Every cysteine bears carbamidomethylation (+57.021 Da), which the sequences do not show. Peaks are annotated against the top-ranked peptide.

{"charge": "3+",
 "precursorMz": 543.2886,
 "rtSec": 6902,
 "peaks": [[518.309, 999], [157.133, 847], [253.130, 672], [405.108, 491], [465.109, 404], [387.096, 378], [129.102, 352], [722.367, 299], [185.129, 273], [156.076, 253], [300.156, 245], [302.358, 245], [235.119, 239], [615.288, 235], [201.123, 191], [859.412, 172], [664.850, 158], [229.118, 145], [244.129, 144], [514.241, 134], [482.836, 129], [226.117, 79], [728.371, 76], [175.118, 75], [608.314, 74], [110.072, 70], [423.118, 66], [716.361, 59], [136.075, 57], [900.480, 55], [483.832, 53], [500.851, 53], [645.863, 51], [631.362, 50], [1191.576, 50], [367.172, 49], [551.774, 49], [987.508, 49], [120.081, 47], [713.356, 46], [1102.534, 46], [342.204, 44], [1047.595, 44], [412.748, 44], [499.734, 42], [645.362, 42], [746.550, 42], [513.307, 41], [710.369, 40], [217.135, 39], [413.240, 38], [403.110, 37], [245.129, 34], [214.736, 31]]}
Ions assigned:
imm H	110.072
imm F	120.081
y1	156.076
a2	157.133
b2	185.129
int LD-CO	201.123
int LD	229.118
y2-H2O	235.119
int DK	244.129
y2	253.130
b3	300.156
int LDL	342.204
y3	367.172
b4	413.240
y4	514.241
y9^2	551.774
y10^2	608.314
y5	615.288
y11^2	664.850
y6-H2O	710.369
y12^2	722.367
y6	728.371
y7	859.412
b8	900.480
y8	987.508
y9	1102.534
Candidates, best first:
#1 ALDLLDKMLTFNPH (99%)
Modifications: none | Theoretical neutral mass: 1626.8440 Da | Precursor mass error: +0.0 ppm | Intensity explained: 54% | Bond coverage: 12 of 13 | Source protein: Mitogen-activated protein kinase 1 (MAPK1, P28482) | Taxon: Homo sapiens | Measured neutral mass: 1626.844 Da

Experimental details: Species: Homo sapiens. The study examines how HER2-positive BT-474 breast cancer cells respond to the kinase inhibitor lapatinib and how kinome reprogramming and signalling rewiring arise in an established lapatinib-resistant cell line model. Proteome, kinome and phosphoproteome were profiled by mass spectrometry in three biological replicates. Sample details: material: cultured breast cancer cells. MS2 fragmentation method: HCD.